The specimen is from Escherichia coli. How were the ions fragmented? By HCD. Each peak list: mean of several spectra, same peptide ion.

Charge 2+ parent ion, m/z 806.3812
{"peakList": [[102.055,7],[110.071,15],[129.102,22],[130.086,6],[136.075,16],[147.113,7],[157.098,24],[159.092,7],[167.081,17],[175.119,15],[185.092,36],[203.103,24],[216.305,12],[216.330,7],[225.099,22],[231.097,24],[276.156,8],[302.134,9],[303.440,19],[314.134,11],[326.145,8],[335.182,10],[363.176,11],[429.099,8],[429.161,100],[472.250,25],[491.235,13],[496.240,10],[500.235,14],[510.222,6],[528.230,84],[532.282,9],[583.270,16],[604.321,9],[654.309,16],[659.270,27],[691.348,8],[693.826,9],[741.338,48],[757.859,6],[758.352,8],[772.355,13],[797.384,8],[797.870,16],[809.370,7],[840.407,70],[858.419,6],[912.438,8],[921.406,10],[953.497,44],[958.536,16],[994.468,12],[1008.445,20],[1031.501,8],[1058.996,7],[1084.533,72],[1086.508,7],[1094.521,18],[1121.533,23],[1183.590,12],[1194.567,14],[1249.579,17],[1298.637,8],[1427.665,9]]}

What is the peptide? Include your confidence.
PGAHQLSYGAEYYR - 99%

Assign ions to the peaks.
{"imm. E": 102.055, "imm. H": 110.071, "imm. Y": 136.075, "y1": 175.119, "a4": 335.182, "b4": 363.176, "b5": 491.235, "b6": 604.321, "b7": 691.348, "y11 2+": 693.826, "y6-NH3": 741.338, "y13 2+": 757.859, "y6": 758.352, "precursor-H2O 2+": 797.384, "precursor-NH3 2+": 797.870, "y7": 921.406, "y8": 1008.445, "b11-NH3": 1094.521, "y9": 1121.533, "y10": 1249.579}

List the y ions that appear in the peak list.
y1, y6, y7, y8, y9, y10, y11 and y13.